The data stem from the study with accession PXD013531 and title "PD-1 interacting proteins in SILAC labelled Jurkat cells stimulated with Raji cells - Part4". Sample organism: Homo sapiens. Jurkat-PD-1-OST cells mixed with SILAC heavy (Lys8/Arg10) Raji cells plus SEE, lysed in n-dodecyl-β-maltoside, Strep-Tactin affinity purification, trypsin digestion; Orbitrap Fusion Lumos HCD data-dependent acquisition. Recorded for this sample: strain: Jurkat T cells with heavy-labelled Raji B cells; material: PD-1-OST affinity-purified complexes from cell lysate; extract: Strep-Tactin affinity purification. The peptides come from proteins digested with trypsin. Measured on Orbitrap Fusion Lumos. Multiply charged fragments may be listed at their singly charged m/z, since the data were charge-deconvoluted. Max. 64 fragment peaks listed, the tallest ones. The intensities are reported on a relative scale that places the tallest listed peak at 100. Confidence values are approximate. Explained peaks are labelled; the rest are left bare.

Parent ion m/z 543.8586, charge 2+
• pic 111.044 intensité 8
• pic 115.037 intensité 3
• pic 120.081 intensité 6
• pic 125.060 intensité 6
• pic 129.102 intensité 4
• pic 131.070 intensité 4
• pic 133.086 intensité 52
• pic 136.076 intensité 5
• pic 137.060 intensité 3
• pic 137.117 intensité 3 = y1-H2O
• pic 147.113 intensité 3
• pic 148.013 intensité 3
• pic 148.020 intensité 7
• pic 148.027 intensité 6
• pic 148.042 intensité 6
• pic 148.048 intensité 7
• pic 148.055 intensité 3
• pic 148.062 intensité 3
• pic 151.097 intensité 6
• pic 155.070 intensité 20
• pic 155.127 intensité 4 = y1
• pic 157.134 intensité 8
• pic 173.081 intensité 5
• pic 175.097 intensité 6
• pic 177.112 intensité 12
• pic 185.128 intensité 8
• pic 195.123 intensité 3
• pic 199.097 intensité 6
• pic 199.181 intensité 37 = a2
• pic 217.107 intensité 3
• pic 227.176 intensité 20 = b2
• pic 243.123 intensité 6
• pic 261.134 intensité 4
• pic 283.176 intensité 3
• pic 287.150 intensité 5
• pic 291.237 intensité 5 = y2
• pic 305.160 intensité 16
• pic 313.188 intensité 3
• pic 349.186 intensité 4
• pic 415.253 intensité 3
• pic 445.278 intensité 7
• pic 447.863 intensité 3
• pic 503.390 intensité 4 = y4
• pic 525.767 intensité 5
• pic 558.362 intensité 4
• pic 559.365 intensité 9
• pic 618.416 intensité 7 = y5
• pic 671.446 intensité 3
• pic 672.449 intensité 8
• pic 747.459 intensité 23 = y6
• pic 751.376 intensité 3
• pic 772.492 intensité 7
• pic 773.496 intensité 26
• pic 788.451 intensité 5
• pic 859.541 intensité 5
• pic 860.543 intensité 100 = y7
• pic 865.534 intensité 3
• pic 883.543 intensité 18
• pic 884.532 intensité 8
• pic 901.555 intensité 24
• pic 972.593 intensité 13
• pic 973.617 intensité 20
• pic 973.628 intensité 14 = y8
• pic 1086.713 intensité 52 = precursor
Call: LLLEDLVK[+8.0142]K[+8.0142] (prob. 99%)
Chemical formula: C38[13C]12H91N7[15N]4O14; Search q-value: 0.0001